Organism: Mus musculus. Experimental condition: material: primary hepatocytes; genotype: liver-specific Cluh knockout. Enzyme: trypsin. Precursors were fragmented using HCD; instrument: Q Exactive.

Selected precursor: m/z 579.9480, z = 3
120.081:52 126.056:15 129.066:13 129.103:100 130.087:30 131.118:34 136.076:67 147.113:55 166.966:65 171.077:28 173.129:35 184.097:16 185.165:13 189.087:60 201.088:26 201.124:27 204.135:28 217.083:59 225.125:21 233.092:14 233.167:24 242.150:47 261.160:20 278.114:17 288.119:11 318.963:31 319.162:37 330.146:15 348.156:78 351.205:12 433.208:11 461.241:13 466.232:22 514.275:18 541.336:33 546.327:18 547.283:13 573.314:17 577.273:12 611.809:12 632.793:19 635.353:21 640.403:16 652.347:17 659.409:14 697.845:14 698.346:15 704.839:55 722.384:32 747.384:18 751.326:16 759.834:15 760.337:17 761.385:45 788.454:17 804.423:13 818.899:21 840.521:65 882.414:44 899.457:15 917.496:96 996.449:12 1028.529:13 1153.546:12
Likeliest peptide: TDLGEEREVTFQEGK [firm]
PTMs: none; Elemental formula: C73H116N20O29; Calculated monoisotopic mass: 1736.8217 Da; Precursor mass error: +0.3 ppm; Cleavages seen: 8 of 14; Protein: Ras-related protein Rab-17 (Rab17, P35292); Organism: Mus musculus; Order not fixed by the main ion series: G4-E5, R7-F11, Q12-E13
Fragment assignments:
  120.081 F immonium
  129.103 y1-H2O
  130.087 y1-NH3
  147.113 y1
  189.087 a2
  204.135 y2
  217.083 b2
  461.241 y4
  547.283 y9++
  611.809 y10++
  704.839 y12++
  761.385 y13++
  818.899 y14++
Probably mixed in: LQEEIVNSVK, 2+, precursor 579.82. Ions: b2 242.150, y5 546.327, y6 659.409, y7 788.454, y8 917.496